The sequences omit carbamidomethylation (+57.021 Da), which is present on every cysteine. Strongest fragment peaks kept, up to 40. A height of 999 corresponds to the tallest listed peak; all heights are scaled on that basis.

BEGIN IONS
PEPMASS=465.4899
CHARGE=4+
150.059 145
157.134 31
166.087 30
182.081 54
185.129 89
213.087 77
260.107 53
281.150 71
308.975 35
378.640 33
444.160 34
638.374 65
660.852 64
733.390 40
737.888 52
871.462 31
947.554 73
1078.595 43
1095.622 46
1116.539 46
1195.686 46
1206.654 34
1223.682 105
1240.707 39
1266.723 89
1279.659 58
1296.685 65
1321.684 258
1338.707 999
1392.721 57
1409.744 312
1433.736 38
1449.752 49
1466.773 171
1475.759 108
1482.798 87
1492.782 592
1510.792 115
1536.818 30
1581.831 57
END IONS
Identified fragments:
- 150.059: y1
- 638.374: b5
- 1095.622: b9
- 1223.682: b10
- 1338.707: b11
- 1409.744: b12
- 1510.792: b13
- 1581.831: b14
- 260.107: y2-H2O
- 947.554: b8-NH3
- 1078.595: b9-NH3
- 1206.654: b10-NH3
- 1321.684: b11-NH3
- 660.852: b11-H2O^2+
- 1392.721: b12-NH3
- 1492.782: b13-H2O
- 1195.686: a10
- 1482.798: a13
- 213.087: internal-PD
Hits:
- RLRPDRVAMQDATAQM | near certain
Chemical formula: C75H131N27O24S2; Monoisotopic mass: 1857.9302 Da; Precursor error: +0.2 ppm; Explained intensity: 73%; Backbone bonds with an ion: 8 of 15; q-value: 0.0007; Precursor neutral mass: 1857.930 Da; Termini: one end was not made by the enzyme

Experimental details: Taxon: Caenorhabditis elegans. Sample details: strain: syp-4::ha(ie29); gfp::cosa-1(meIs8); genotype: HA-tagged SYP-4, GFP-tagged COSA-1; material: meiotic nuclei from germline; time: young adult (48 hours after L1); medium: peptone-enriched nematode growth medium with E. coli OP50; treatment: bait: anti-HA antibody (SYP-4::HA); extract: anti-HA immunoprecipitation, in-gel digestion. Cleaved with chymotrypsin.